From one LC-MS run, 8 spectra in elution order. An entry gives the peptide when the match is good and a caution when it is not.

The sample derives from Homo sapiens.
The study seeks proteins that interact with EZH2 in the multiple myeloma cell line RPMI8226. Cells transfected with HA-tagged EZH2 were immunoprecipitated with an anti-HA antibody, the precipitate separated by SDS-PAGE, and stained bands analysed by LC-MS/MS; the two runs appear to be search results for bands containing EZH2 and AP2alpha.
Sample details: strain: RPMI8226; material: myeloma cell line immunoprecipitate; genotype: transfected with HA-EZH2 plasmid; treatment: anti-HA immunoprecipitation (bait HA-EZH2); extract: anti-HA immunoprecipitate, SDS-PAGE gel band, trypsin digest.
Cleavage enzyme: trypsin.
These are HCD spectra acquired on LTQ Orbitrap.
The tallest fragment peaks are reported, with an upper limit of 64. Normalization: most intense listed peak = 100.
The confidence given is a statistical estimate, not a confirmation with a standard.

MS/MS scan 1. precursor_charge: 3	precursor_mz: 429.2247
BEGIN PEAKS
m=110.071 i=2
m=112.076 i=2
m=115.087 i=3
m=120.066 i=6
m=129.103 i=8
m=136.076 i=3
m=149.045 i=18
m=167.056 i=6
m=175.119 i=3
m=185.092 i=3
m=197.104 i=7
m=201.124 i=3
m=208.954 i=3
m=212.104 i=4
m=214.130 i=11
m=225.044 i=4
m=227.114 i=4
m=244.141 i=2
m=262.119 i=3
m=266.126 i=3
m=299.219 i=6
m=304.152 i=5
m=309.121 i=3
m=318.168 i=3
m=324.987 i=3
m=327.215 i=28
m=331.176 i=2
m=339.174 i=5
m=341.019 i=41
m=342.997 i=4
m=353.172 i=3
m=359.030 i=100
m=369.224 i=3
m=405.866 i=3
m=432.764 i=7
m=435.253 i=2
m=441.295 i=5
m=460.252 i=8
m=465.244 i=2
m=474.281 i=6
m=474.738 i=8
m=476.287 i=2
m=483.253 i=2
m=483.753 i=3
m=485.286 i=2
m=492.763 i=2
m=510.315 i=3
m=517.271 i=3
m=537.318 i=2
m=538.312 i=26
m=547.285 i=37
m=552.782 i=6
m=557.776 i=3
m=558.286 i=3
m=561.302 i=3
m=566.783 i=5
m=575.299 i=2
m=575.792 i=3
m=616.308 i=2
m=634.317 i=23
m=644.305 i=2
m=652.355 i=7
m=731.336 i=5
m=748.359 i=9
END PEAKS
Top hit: GRLPNNSSRPST
Confidence in the match: 99%
Protein match: Histone-lysine N-methyltransferase EZH2 (EZH2, Q15910)
Order not fixed by the main ion series: G1-R2, P4-N5, P10-S11
What each peak is:
BEGIN PEAKS
m=110.071 i=2 [n/a]
m=112.076 i=2 [n/a]
m=115.087 i=3 [n/a]
m=120.066 i=6 [y1+]
m=129.103 i=8 [n/a]
m=136.076 i=3 [n/a]
m=149.045 i=18 [n/a]
m=167.056 i=6 [n/a]
m=175.119 i=3 [n/a]
m=185.092 i=3 [n/a]
m=197.104 i=7 [b2-NH3+]
m=201.124 i=3 [n/a]
m=208.954 i=3 [n/a]
m=212.104 i=4 [n/a]
m=214.130 i=11 [b2+]
m=225.044 i=4 [n/a]
m=227.114 i=4 [n/a]
m=244.141 i=2 [n/a]
m=262.119 i=3 [n/a]
m=266.126 i=3 [n/a]
m=299.219 i=6 [a3+]
m=304.152 i=5 [y3+]
m=309.121 i=3 [n/a]
m=318.168 i=3 [b6-NH3++]
m=324.987 i=3 [n/a]
m=327.215 i=28 [b3+]
m=331.176 i=2 [int. SSR]
m=339.174 i=5 [n/a]
m=341.019 i=41 [n/a]
m=342.997 i=4 [n/a]
m=353.172 i=3 [n/a]
m=359.030 i=100 [n/a]
m=369.224 i=3 [n/a]
m=405.866 i=3 [n/a]
m=432.764 i=7 [n/a]
m=435.253 i=2 [n/a]
m=441.295 i=5 [n/a]
m=460.252 i=8 [y4+]
m=465.244 i=2 [n/a]
m=474.281 i=6 [n/a]
m=474.738 i=8 [n/a]
m=476.287 i=2 [n/a]
m=483.253 i=2 [b9-NH3++]
m=483.753 i=3 [b9-NH3++ 13C]
m=485.286 i=2 [n/a]
m=492.763 i=2 [n/a]
m=510.315 i=3 [a5+]
m=517.271 i=3 [n/a]
m=537.318 i=2 [n/a]
m=538.312 i=26 [b5+]
m=547.285 i=37 [y5+]
m=552.782 i=6 [n/a]
m=557.776 i=3 [n/a]
m=558.286 i=3 [n/a]
m=561.302 i=3 [n/a]
m=566.783 i=5 [n/a]
m=575.299 i=2 [b11-NH3++]
m=575.792 i=3 [n/a]
m=616.308 i=2 [y6-H2O+]
m=634.317 i=23 [y6+]
m=644.305 i=2 [n/a]
m=652.355 i=7 [b6+]
m=731.336 i=5 [y7-NH3+]
m=748.359 i=9 [y7+]
END PEAKS

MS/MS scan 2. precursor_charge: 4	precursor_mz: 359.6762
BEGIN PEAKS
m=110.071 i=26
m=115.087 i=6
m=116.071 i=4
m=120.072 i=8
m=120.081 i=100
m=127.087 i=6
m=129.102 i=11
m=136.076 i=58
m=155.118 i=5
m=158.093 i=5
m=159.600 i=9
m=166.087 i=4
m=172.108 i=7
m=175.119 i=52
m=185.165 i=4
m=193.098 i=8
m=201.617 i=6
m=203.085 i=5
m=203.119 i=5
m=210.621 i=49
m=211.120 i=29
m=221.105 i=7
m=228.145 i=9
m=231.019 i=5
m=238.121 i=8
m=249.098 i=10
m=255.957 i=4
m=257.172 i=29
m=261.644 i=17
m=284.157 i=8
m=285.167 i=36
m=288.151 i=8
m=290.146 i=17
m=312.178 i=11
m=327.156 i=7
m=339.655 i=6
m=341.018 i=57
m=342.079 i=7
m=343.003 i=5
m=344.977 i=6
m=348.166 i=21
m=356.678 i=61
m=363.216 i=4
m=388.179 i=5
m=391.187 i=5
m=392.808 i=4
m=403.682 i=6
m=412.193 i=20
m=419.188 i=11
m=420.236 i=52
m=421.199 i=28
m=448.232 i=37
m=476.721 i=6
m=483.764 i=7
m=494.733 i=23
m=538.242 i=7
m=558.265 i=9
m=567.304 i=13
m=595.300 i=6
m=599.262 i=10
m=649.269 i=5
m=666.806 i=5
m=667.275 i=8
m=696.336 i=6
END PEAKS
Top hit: GR(me)GYFEHREDR
Confidence in the match: 90%
Protein match: Heterogeneous nuclear ribonucleoprotein U-like protein 1 (HNRNPUL1, Q9BUJ2)
Order not fixed by the main ion series: G1-R2
What each peak is:
BEGIN PEAKS
m=110.071 i=26 [imm(H)]
m=115.087 i=6 [n/a]
m=116.071 i=4 [n/a]
m=120.072 i=8 [n/a]
m=120.081 i=100 [imm(F)]
m=127.087 i=6 [n/a]
m=129.102 i=11 [n/a]
m=136.076 i=58 [imm(Y)]
m=155.118 i=5 [n/a]
m=158.093 i=5 [y1-NH3+]
m=159.600 i=9 [n/a]
m=166.087 i=4 [n/a]
m=172.108 i=7 [n/a]
m=175.119 i=52 [y1+]
m=185.165 i=4 [n/a]
m=193.098 i=8 [n/a]
m=201.617 i=6 [n/a]
m=203.085 i=5 [n/a]
m=203.119 i=5 [n/a]
m=210.621 i=49 [n/a]
m=211.120 i=29 [b2-NH3+]
m=221.105 i=7 [n/a]
m=228.145 i=9 [b2+]
m=231.019 i=5 [n/a]
m=238.121 i=8 [y5+++]
m=249.098 i=10 [n/a]
m=255.957 i=4 [n/a]
m=257.172 i=29 [a3+]
m=261.644 i=17 [n/a]
m=284.157 i=8 [n/a]
m=285.167 i=36 [b3+]
m=288.151 i=8 [y4++]
m=290.146 i=17 [y2+]
m=312.178 i=11 [n/a]
m=327.156 i=7 [n/a]
m=339.655 i=6 [n/a]
m=341.018 i=57 [n/a]
m=342.079 i=7 [n/a]
m=343.003 i=5 [n/a]
m=344.977 i=6 [n/a]
m=348.166 i=21 [y5-NH3++]
m=356.678 i=61 [y5++]
m=363.216 i=4 [n/a]
m=388.179 i=5 [n/a]
m=391.187 i=5 [n/a]
m=392.808 i=4 [n/a]
m=403.682 i=6 [n/a]
m=412.193 i=20 [y6-H2O++]
m=419.188 i=11 [y3+]
m=420.236 i=52 [a4+]
m=421.199 i=28 [y6++]
m=448.232 i=37 [b4+]
m=476.721 i=6 [n/a]
m=483.764 i=7 [n/a]
m=494.733 i=23 [y7++]
m=538.242 i=7 [n/a]
m=558.265 i=9 [y4-NH3+]
m=567.304 i=13 [a5+]
m=595.300 i=6 [b5+]
m=599.262 i=10 [n/a]
m=649.269 i=5 [n/a]
m=666.806 i=5 [n/a]
m=667.275 i=8 [n/a]
m=696.336 i=6 [n/a]
END PEAKS

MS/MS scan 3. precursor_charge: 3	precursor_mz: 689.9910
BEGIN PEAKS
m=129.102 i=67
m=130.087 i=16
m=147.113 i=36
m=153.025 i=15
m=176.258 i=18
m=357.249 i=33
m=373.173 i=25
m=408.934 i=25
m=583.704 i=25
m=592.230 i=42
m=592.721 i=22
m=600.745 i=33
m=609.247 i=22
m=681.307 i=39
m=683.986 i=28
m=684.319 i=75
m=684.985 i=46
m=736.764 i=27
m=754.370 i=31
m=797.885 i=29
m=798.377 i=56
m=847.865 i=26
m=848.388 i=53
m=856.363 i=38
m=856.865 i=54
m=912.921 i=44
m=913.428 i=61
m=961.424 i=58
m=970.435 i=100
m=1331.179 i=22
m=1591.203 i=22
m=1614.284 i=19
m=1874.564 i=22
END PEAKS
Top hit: KDETSSSSEANSRCQTPIK
Confidence in the match: 90%
Protein match: Histone-lysine N-methyltransferase EZH2 (EZH2, Q15910)
Order not fixed by the main ion series: S6-T16, P17-I18
What each peak is:
BEGIN PEAKS
m=129.102 i=67 [y1-H2O+]
m=130.087 i=16 [y1-NH3+]
m=147.113 i=36 [y1+]
m=153.025 i=15 [n/a]
m=176.258 i=18 [n/a]
m=357.249 i=33 [y3+]
m=373.173 i=25 [b3+]
m=408.934 i=25 [n/a]
m=583.704 i=25 [n/a]
m=592.230 i=42 [n/a]
m=592.721 i=22 [n/a]
m=600.745 i=33 [n/a]
m=609.247 i=22 [n/a]
m=681.307 i=39 [b13-H2O++]
m=683.986 i=28 [p-H2O+++]
m=684.319 i=75 [p-NH3+++]
m=684.985 i=46 [n/a]
m=736.764 i=27 [n/a]
m=754.370 i=31 [y14++]
m=797.885 i=29 [y15++]
m=798.377 i=56 [n/a]
m=847.865 i=26 [n/a]
m=848.388 i=53 [y16++]
m=856.363 i=38 [b16++]
m=856.865 i=54 [b16++ 13C]
m=912.921 i=44 [y17++]
m=913.428 i=61 [y17++ 13C]
m=961.424 i=58 [b18++]
m=970.435 i=100 [y18++]
m=1331.179 i=22 [n/a]
m=1591.203 i=22 [n/a]
m=1614.284 i=19 [n/a]
m=1874.564 i=22 [n/a]
END PEAKS

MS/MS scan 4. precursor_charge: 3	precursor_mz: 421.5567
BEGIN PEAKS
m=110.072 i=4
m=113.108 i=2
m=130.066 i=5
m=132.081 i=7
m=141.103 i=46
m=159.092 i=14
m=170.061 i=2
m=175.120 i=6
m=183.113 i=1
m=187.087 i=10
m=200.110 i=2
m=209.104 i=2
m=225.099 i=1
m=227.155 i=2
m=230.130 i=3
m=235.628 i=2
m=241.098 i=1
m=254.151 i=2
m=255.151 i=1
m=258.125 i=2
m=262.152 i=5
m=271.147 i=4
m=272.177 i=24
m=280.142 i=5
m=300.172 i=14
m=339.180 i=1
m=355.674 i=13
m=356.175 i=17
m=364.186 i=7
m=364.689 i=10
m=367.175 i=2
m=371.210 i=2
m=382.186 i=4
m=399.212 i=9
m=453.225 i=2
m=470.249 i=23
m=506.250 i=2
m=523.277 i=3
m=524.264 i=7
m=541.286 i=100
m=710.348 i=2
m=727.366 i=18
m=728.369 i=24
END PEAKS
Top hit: GQRGAAPTGPGHR selected as M+1
Confidence in the match: 70%
Could also be: something unlisted (30%)
What each peak is:
BEGIN PEAKS
m=110.072 i=4 [imm(H)]
m=113.108 i=2 [n/a]
m=130.066 i=5 [n/a]
m=132.081 i=7 [n/a]
m=141.103 i=46 [n/a]
m=159.092 i=14 [n/a]
m=170.061 i=2 [n/a]
m=175.120 i=6 [y1+]
m=183.113 i=1 [n/a]
m=187.087 i=10 [n/a]
m=200.110 i=2 [b4++]
m=209.104 i=2 [n/a]
m=225.099 i=1 [n/a]
m=227.155 i=2 [n/a]
m=230.130 i=3 [n/a]
m=235.628 i=2 [b5++]
m=241.098 i=1 [n/a]
m=254.151 i=2 [n/a]
m=255.151 i=1 [n/a]
m=258.125 i=2 [n/a]
m=262.152 i=5 [n/a]
m=271.147 i=4 [b6++]
m=272.177 i=24 [n/a]
m=280.142 i=5 [n/a]
m=300.172 i=14 [n/a]
m=339.180 i=1 [n/a]
m=355.674 i=13 [n/a]
m=356.175 i=17 [n/a]
m=364.186 i=7 [n/a]
m=364.689 i=10 [n/a]
m=367.175 i=2 [n/a]
m=371.210 i=2 [n/a]
m=382.186 i=4 [b4-NH3+]
m=399.212 i=9 [b4+]
m=453.225 i=2 [b5-NH3+]
m=470.249 i=23 [b5+]
m=506.250 i=2 [y5-NH3+]
m=523.277 i=3 [y5+]
m=524.264 i=7 [b6-NH3+]
m=541.286 i=100 [b6+]
m=710.348 i=2 [n/a]
m=727.366 i=18 [n/a]
m=728.369 i=24 [n/a]
END PEAKS

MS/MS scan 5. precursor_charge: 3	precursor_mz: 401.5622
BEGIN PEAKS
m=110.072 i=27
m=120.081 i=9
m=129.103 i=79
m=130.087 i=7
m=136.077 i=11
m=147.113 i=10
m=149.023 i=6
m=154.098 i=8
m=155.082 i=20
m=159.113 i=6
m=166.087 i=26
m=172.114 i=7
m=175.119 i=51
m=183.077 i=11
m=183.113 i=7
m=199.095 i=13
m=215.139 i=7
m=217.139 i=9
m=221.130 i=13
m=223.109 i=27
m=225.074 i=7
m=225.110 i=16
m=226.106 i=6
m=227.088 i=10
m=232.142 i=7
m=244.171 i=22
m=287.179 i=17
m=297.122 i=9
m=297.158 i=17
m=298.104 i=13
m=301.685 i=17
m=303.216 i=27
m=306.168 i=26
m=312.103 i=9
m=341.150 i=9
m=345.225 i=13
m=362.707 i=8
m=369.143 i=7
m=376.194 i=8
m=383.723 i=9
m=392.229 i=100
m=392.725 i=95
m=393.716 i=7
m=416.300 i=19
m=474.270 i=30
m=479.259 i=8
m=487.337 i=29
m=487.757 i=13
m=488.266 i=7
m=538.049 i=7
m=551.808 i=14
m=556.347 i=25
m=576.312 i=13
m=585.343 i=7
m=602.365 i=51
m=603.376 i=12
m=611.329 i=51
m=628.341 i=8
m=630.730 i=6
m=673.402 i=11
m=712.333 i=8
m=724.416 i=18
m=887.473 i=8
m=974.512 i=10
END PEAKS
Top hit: VKSYIHEVAR selected as M+1
Confidence in the match: 99%
Protein match: Unconventional myosin-Id (MYO1D, O94832)
Order not fixed by the main ion series: V8-A9
What each peak is:
BEGIN PEAKS
m=110.072 i=27 [imm(H)]
m=120.081 i=9 [n/a]
m=129.103 i=79 [n/a]
m=130.087 i=7 [n/a]
m=136.077 i=11 [imm(Y)]
m=147.113 i=10 [n/a]
m=149.023 i=6 [n/a]
m=154.098 i=8 [n/a]
m=155.082 i=20 [n/a]
m=159.113 i=6 [n/a]
m=166.087 i=26 [n/a]
m=172.114 i=7 [n/a]
m=175.119 i=51 [y1+]
m=183.077 i=11 [n/a]
m=183.113 i=7 [n/a]
m=199.095 i=13 [n/a]
m=215.139 i=7 [n/a]
m=217.139 i=9 [n/a]
m=221.130 i=13 [n/a]
m=223.109 i=27 [n/a]
m=225.074 i=7 [n/a]
m=225.110 i=16 [n/a]
m=226.106 i=6 [n/a]
m=227.088 i=10 [n/a]
m=232.142 i=7 [n/a]
m=244.171 i=22 [n/a]
m=287.179 i=17 [b5-H2O++]
m=297.122 i=9 [n/a]
m=297.158 i=17 [y5-H2O++]
m=298.104 i=13 [n/a]
m=301.685 i=17 [n/a]
m=303.216 i=27 [n/a]
m=306.168 i=26 [y5++]
m=312.103 i=9 [n/a]
m=341.150 i=9 [n/a]
m=345.225 i=13 [y3+]
m=362.707 i=8 [y6++]
m=369.143 i=7 [n/a]
m=376.194 i=8 [n/a]
m=383.723 i=9 [n/a]
m=392.229 i=100 [n/a]
m=392.725 i=95 [n/a]
m=393.716 i=7 [n/a]
m=416.300 i=19 [n/a]
m=474.270 i=30 [y4+]
m=479.259 i=8 [n/a]
m=487.337 i=29 [n/a]
m=487.757 i=13 [y8++]
m=488.266 i=7 [n/a]
m=538.049 i=7 [n/a]
m=551.808 i=14 [y9++]
m=556.347 i=25 [n/a]
m=576.312 i=13 [n/a]
m=585.343 i=7 [n/a]
m=602.365 i=51 [n/a]
m=603.376 i=12 [n/a]
m=611.329 i=51 [y5+]
m=628.341 i=8 [n/a]
m=630.730 i=6 [n/a]
m=673.402 i=11 [n/a]
m=712.333 i=8 [n/a]
m=724.416 i=18 [y6+]
m=887.473 i=8 [y7+]
m=974.512 i=10 [y8+]
END PEAKS

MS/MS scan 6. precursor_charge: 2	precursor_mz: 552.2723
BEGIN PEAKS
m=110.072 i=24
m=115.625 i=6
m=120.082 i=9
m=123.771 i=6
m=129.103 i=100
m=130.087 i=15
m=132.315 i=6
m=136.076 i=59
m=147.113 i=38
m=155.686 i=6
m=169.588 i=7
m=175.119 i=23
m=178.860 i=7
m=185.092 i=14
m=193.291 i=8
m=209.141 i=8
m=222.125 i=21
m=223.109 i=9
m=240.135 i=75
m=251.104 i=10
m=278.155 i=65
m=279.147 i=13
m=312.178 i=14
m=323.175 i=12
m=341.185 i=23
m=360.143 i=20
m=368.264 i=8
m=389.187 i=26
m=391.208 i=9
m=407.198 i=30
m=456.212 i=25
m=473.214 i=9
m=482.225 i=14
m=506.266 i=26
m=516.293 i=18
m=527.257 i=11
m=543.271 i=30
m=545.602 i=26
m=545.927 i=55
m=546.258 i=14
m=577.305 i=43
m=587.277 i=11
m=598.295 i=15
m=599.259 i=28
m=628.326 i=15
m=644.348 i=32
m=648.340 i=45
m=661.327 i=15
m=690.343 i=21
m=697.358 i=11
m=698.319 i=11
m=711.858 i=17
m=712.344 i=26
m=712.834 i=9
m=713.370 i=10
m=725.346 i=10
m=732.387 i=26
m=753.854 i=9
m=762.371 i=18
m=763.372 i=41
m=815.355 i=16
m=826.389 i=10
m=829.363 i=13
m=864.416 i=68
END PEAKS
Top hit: (fo)-IQAGEIGEMK
Confidence in the match: 90%
Protein match: Y-box-binding protein 3 (YBX3, P16989)
Order not fixed by the main ion series: I1-A3, G4-E5, I6-G7
What each peak is:
BEGIN PEAKS
m=110.072 i=24 [n/a]
m=115.625 i=6 [n/a]
m=120.082 i=9 [n/a]
m=123.771 i=6 [n/a]
m=129.103 i=100 [y1-H2O+]
m=130.087 i=15 [y1-NH3+]
m=132.315 i=6 [n/a]
m=136.076 i=59 [n/a]
m=147.113 i=38 [y1+]
m=155.686 i=6 [n/a]
m=169.588 i=7 [n/a]
m=175.119 i=23 [n/a]
m=178.860 i=7 [n/a]
m=185.092 i=14 [n/a]
m=193.291 i=8 [n/a]
m=209.141 i=8 [n/a]
m=222.125 i=21 [n/a]
m=223.109 i=9 [n/a]
m=240.135 i=75 [n/a]
m=251.104 i=10 [n/a]
m=278.155 i=65 [y2+]
m=279.147 i=13 [n/a]
m=312.178 i=14 [n/a]
m=323.175 i=12 [b3-H2O+]
m=341.185 i=23 [b3+]
m=360.143 i=20 [n/a]
m=368.264 i=8 [n/a]
m=389.187 i=26 [y3-H2O+]
m=391.208 i=9 [n/a]
m=407.198 i=30 [y3+]
m=456.212 i=25 [n/a]
m=473.214 i=9 [n/a]
m=482.225 i=14 [n/a]
m=506.266 i=26 [n/a]
m=516.293 i=18 [n/a]
m=527.257 i=11 [b5+]
m=543.271 i=30 [p-H2O++]
m=545.602 i=26 [n/a]
m=545.927 i=55 [n/a]
m=546.258 i=14 [n/a]
m=577.305 i=43 [y5+]
m=587.277 i=11 [n/a]
m=598.295 i=15 [n/a]
m=599.259 i=28 [n/a]
m=628.326 i=15 [n/a]
m=644.348 i=32 [n/a]
m=648.340 i=45 [n/a]
m=661.327 i=15 [n/a]
m=690.343 i=21 [n/a]
m=697.358 i=11 [b7+]
m=698.319 i=11 [n/a]
m=711.858 i=17 [n/a]
m=712.344 i=26 [n/a]
m=712.834 i=9 [n/a]
m=713.370 i=10 [n/a]
m=725.346 i=10 [n/a]
m=732.387 i=26 [n/a]
m=753.854 i=9 [n/a]
m=762.371 i=18 [n/a]
m=763.372 i=41 [y7+]
m=815.355 i=16 [n/a]
m=826.389 i=10 [b8+]
m=829.363 i=13 [n/a]
m=864.416 i=68 [n/a]
END PEAKS

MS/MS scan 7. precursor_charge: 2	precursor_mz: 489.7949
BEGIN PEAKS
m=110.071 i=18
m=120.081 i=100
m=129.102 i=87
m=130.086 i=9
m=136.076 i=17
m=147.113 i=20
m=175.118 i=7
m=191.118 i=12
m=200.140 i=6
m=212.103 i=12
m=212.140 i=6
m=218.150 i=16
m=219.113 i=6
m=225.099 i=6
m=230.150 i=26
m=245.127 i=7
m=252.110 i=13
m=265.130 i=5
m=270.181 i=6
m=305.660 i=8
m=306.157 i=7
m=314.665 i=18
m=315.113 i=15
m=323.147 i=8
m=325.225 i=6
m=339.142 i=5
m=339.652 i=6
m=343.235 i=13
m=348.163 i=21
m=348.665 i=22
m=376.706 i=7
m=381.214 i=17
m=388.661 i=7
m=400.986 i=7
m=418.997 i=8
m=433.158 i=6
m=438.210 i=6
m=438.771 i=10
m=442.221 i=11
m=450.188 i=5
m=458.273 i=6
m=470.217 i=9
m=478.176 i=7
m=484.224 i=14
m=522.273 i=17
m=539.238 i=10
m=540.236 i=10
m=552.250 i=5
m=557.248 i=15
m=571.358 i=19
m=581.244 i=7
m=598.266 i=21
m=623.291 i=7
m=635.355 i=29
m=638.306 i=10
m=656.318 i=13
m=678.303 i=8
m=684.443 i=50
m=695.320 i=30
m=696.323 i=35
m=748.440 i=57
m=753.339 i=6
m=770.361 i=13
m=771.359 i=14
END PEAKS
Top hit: TKLLLM(ox)SR selected as M+1
Confidence in the match: 99%
Protein match: RNA-binding protein FXR2 (FXR2, P51116)
Order not fixed by the main ion series: L5-S7
What each peak is:
BEGIN PEAKS
m=110.071 i=18 [n/a]
m=120.081 i=100 [n/a]
m=129.102 i=87 [n/a]
m=130.086 i=9 [n/a]
m=136.076 i=17 [n/a]
m=147.113 i=20 [n/a]
m=175.118 i=7 [y1+]
m=191.118 i=12 [n/a]
m=200.140 i=6 [n/a]
m=212.103 i=12 [n/a]
m=212.140 i=6 [b2-H2O+]
m=218.150 i=16 [n/a]
m=219.113 i=6 [n/a]
m=225.099 i=6 [n/a]
m=230.150 i=26 [b2+]
m=245.127 i=7 [y2-NH3+]
m=252.110 i=13 [n/a]
m=265.130 i=5 [n/a]
m=270.181 i=6 [n/a]
m=305.660 i=8 [n/a]
m=306.157 i=7 [n/a]
m=314.665 i=18 [n/a]
m=315.113 i=15 [n/a]
m=323.147 i=8 [n/a]
m=325.225 i=6 [b3-H2O+]
m=339.142 i=5 [n/a]
m=339.652 i=6 [n/a]
m=343.235 i=13 [b3+]
m=348.163 i=21 [n/a]
m=348.665 i=22 [n/a]
m=376.706 i=7 [n/a]
m=381.214 i=17 [n/a]
m=388.661 i=7 [n/a]
m=400.986 i=7 [n/a]
m=418.997 i=8 [n/a]
m=433.158 i=6 [n/a]
m=438.210 i=6 [n/a]
m=438.771 i=10 [y7++]
m=442.221 i=11 [n/a]
m=450.188 i=5 [n/a]
m=458.273 i=6 [y4-CH4SO+]
m=470.217 i=9 [n/a]
m=478.176 i=7 [n/a]
m=484.224 i=14 [n/a]
m=522.273 i=17 [y4+]
m=539.238 i=10 [n/a]
m=540.236 i=10 [n/a]
m=552.250 i=5 [n/a]
m=557.248 i=15 [n/a]
m=571.358 i=19 [y5-CH4SO+]
m=581.244 i=7 [n/a]
m=598.266 i=21 [n/a]
m=623.291 i=7 [n/a]
m=635.355 i=29 [y5+]
m=638.306 i=10 [n/a]
m=656.318 i=13 [n/a]
m=678.303 i=8 [n/a]
m=684.443 i=50 [y6-CH4SO+]
m=695.320 i=30 [n/a]
m=696.323 i=35 [n/a]
m=748.440 i=57 [y6+]
m=753.339 i=6 [n/a]
m=770.361 i=13 [n/a]
m=771.359 i=14 [n/a]
END PEAKS

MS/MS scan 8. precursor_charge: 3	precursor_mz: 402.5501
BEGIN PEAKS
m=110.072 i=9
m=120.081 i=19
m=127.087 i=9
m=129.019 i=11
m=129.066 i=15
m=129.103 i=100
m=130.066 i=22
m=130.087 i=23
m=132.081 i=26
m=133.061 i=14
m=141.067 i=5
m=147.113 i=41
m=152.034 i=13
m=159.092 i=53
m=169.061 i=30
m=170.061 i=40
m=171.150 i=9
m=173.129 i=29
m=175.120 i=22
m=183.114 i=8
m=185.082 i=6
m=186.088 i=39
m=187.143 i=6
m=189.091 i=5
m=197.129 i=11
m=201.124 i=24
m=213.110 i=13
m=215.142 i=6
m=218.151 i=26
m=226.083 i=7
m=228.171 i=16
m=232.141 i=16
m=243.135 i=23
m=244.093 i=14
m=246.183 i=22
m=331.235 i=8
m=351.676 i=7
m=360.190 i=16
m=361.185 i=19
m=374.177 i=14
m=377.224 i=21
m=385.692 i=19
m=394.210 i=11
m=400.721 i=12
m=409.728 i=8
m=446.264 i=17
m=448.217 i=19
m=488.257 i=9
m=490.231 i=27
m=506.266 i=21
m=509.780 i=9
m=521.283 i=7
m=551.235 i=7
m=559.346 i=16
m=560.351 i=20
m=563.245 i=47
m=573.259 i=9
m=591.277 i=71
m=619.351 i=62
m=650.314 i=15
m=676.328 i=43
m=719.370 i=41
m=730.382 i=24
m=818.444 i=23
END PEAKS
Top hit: WTVVKTEEGR selected as M+1
Confidence in the match: 99%
Order not fixed by the main ion series: T2-V3
What each peak is:
BEGIN PEAKS
m=110.072 i=9 [n/a]
m=120.081 i=19 [n/a]
m=127.087 i=9 [n/a]
m=129.019 i=11 [n/a]
m=129.066 i=15 [n/a]
m=129.103 i=100 [n/a]
m=130.066 i=22 [n/a]
m=130.087 i=23 [n/a]
m=132.081 i=26 [n/a]
m=133.061 i=14 [n/a]
m=141.067 i=5 [n/a]
m=147.113 i=41 [n/a]
m=152.034 i=13 [n/a]
m=159.092 i=53 [imm(W)]
m=169.061 i=30 [n/a]
m=170.061 i=40 [n/a]
m=171.150 i=9 [n/a]
m=173.129 i=29 [n/a]
m=175.120 i=22 [y1+]
m=183.114 i=8 [n/a]
m=185.082 i=6 [n/a]
m=186.088 i=39 [n/a]
m=187.143 i=6 [n/a]
m=189.091 i=5 [n/a]
m=197.129 i=11 [n/a]
m=201.124 i=24 [n/a]
m=213.110 i=13 [n/a]
m=215.142 i=6 [n/a]
m=218.151 i=26 [n/a]
m=226.083 i=7 [n/a]
m=228.171 i=16 [n/a]
m=232.141 i=16 [y2+]
m=243.135 i=23 [n/a]
m=244.093 i=14 [n/a]
m=246.183 i=22 [n/a]
m=331.235 i=8 [n/a]
m=351.676 i=7 [y6-NH3++]
m=360.190 i=16 [y6++]
m=361.185 i=19 [y3+]
m=374.177 i=14 [n/a]
m=377.224 i=21 [n/a]
m=385.692 i=19 [n/a]
m=394.210 i=11 [n/a]
m=400.721 i=12 [y7-H2O++]
m=409.728 i=8 [y7++]
m=446.264 i=17 [n/a]
m=448.217 i=19 [n/a]
m=488.257 i=9 [n/a]
m=490.231 i=27 [y4+]
m=506.266 i=21 [n/a]
m=509.780 i=9 [y9++]
m=521.283 i=7 [n/a]
m=551.235 i=7 [n/a]
m=559.346 i=16 [n/a]
m=560.351 i=20 [n/a]
m=563.245 i=47 [n/a]
m=573.259 i=9 [y5-H2O+]
m=591.277 i=71 [y5+]
m=619.351 i=62 [n/a]
m=650.314 i=15 [n/a]
m=676.328 i=43 [n/a]
m=719.370 i=41 [y6+]
m=730.382 i=24 [n/a]
m=818.444 i=23 [y7+]
END PEAKS